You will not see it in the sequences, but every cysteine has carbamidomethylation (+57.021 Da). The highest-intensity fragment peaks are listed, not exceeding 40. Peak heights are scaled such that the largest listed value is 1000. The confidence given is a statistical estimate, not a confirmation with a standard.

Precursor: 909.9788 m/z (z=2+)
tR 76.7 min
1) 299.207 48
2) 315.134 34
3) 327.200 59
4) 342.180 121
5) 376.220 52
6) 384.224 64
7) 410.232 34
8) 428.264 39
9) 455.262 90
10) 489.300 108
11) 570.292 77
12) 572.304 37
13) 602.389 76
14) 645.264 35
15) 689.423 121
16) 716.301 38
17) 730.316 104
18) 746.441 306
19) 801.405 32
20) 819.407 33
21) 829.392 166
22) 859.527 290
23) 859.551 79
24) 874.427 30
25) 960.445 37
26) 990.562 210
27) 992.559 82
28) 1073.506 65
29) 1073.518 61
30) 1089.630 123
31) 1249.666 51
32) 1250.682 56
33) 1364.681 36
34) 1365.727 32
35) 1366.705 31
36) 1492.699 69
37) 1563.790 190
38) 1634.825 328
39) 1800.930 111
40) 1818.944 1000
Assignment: AIAAGADCVMLGSLLAGTK 99%
Mods: only the fixed ones
Mass error: +2.8 ppm
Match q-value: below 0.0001
Source protein: Inosine-5'-monophosphate dehydrogenase (guaB, A0A1M7C5P0)
Residues: 353-371
Protein's organism: Flavobacterium johnsoniae
Observed mass: 1817.943 Da
Order not shown by the fragments: A1-I2, A16-K19
Matched peaks:
* 299.207 = a4
* 327.200 = b4
* 376.220 = y4
* 384.224 = b5
* 455.262 = b6
* 489.300 = y5
* 570.292 = b7
* 602.389 = y6
* 689.423 = y7
* 730.316 = b8
* 746.441 = y8
* 829.392 = b9
* 859.527 = y9
* 960.445 = b10
* 990.562 = y10
* 1073.506 = b11
* 1089.630 = y11
* 1249.666 = y12
* 1364.681 = y13
* 1563.790 = y16
* 1634.825 = y17
* 1818.944 = precursor

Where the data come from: Species sampled: Flavobacterium johnsoniae. Conditions of this sample: medium: CYE medium. The sample was digested using trypsin. MS instrument: timsTOF Pro.